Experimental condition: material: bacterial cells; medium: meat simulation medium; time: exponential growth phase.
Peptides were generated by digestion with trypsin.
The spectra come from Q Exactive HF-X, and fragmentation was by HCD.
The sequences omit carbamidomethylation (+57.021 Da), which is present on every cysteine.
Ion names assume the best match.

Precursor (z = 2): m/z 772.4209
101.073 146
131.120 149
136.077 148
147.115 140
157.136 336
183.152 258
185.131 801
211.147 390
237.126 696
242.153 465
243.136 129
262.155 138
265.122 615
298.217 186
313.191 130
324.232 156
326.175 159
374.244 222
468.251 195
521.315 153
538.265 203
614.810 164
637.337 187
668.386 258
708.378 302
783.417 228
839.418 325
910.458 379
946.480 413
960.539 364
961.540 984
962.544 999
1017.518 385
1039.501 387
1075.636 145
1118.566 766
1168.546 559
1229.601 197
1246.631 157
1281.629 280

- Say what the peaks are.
  y1 +K 147.115; y3 +NL 374.244; y4 +F 521.315; y5 +F 668.386; y6 +D 783.417; y7 +Y 946.480; y8 +A 1017.518; y9 +T 1118.566; y10 +Q 1246.631; b2 +LA 185.131; b3 +L 298.217; y10-NH3 1229.601; y10-H2O^2 614.810; a2 157.136; internal ALQ 313.191; immonium Q 101.073; immonium Y 136.077

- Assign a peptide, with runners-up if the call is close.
  LALQTAYDFFNLK
Estimated probability: 99%
Not ruled out: none
Likely co-fragmented peptide: TYIEEAMAVFESR, charge 2, m/z 773.38; its peaks: y2 262.155; b2 265.122; y5 637.337; y6 708.378; y7 839.418; y8 910.458; y9 1039.501; y10 1168.546; y11 1281.629